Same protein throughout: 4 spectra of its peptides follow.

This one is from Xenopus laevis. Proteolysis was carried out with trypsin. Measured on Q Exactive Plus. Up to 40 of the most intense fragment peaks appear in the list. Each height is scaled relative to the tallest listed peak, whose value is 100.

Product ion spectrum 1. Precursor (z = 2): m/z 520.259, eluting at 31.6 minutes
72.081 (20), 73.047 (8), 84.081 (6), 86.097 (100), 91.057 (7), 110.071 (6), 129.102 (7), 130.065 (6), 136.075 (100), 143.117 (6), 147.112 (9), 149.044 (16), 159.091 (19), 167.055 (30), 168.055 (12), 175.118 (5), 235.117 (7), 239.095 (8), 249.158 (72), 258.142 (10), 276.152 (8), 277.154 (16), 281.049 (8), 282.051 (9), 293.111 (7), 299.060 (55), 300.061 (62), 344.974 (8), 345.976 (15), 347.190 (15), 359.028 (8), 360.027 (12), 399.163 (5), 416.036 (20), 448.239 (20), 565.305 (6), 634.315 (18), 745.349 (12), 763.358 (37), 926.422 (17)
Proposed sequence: LYEWTAEK [0.99]
Fragment annotation:
72.081 20 none
73.047 8 none
84.081 6 immonium K-NH3
86.097 100 immonium L/I
91.057 7 none
110.071 6 none
129.102 7 y1-H2O+
130.065 6 none
136.075 100 immonium Y
143.117 6 none
147.112 9 y1+
149.044 16 none
159.091 19 immonium W
167.055 30 none
168.055 12 none
175.118 5 none
235.117 7 none
239.095 8 none
249.158 72 a2+
258.142 10 y2-H2O+
276.152 8 y2+
277.154 16 b2+
281.049 8 none
282.051 9 none
293.111 7 internal-YE
299.060 55 none
300.061 62 none
344.974 8 none
345.976 15 none
347.190 15 y3+
359.028 8 none
360.027 12 none
399.163 5 none
416.036 20 none
448.239 20 y4+
565.305 6 none
634.315 18 y5+
745.349 12 y6-H2O+
763.358 37 y6+
926.422 17 y7+

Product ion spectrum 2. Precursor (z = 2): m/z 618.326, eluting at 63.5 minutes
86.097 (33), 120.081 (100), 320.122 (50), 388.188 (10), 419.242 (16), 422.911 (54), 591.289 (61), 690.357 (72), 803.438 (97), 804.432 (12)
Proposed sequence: GDFILVGDLMR [0.99]
Fragment annotation:
86.097 33 immonium L/I
120.081 100 immonium F
320.122 50 b3+
388.188 10 none
419.242 16 y3+
422.911 54 none
591.289 61 y5+
690.357 72 y6+
803.438 97 y7+
804.432 12 none

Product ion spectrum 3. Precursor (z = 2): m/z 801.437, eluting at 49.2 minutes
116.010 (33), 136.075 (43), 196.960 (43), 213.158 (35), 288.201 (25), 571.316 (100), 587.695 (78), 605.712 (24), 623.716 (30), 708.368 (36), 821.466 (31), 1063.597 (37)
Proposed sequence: VLYYLEIHPGELR [0.99]
Fragment annotation:
116.010 33 none
136.075 43 immonium Y
196.960 43 none
213.158 35 b2+
288.201 25 y2+
571.316 100 y5+
587.695 78 none
605.712 24 none
623.716 30 none
708.368 36 y6+
821.466 31 y7+
1063.597 37 y9+

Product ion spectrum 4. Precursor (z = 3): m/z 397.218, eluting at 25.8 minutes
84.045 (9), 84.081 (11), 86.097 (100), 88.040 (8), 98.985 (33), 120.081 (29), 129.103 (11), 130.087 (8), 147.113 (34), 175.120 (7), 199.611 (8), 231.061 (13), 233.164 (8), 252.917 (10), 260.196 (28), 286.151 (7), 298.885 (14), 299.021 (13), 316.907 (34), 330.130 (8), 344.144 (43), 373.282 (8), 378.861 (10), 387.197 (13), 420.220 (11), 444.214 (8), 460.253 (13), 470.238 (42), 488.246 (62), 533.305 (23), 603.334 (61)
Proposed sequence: RETTVDDLIK [0.99]
Fragment annotation:
84.045 9 immonium E-H2O
84.081 11 immonium K-NH3
86.097 100 immonium L/I
88.040 8 immonium D
98.985 33 none
120.081 29 none
129.103 11 y1-H2O+
130.087 8 y1-NH3+
147.113 34 y1+
175.120 7 none
199.611 8 none
231.061 13 internal-DD
233.164 8 none
252.917 10 none
260.196 28 y2+
286.151 7 b2+
298.885 14 none
299.021 13 none
316.907 34 none
330.130 8 internal-VDD
344.144 43 internal-DDL
373.282 8 y3+
378.861 10 none
387.197 13 b3+
420.220 11 none
444.214 8 none
460.253 13 a4+
470.238 42 b4-H2O+
488.246 62 b4+
533.305 23 none
603.334 61 y5+

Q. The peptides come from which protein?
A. DNA damage-binding protein 1 (ddb1, Q6P6Z0).

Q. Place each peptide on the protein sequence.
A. VLYYLEIHPGELR (515-527), LYEWTAEK (890-897), GDFILVGDLMR (918-928), RETTVDDLIK (1122-1131).

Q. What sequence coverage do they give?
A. 42 of 1140 residues, which is 4%.